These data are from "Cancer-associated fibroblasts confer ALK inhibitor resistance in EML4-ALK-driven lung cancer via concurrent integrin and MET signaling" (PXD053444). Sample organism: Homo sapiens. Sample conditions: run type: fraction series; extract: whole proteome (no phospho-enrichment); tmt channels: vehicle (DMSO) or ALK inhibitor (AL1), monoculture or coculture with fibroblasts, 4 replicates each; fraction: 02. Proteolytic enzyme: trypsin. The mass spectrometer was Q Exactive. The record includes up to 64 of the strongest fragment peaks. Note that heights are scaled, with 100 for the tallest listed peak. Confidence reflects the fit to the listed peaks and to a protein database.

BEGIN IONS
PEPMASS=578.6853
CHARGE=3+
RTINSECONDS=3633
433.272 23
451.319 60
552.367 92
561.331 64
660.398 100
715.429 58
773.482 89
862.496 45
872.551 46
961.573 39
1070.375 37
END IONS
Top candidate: [TMTpro]-QQVLVFYTK[TMTpro] (secure)
Modified residues: a TMTpro tag on the N-terminus and a TMTpro tag on K9
Calculated monoisotopic mass: 1733.0373 Da
Precursor error: -1.9 ppm
Matched intensity: 94%
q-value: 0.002
Source protein: FHF complex subunit HOOK interacting protein 2A (FHIP2A, Q5W0V3)
Location: 105-113
Organism: Homo sapiens
Observed mass: 1733.034 Da
Order not shown by the fragments: none
Peak identities: 433.272 -> b1 | 451.319 -> y1 | 552.367 -> y2 | 561.331 -> b2 | 660.398 -> b3 | 715.429 -> y3 | 773.482 -> b4 | 862.496 -> y4 | 872.551 -> b5 | 961.573 -> y5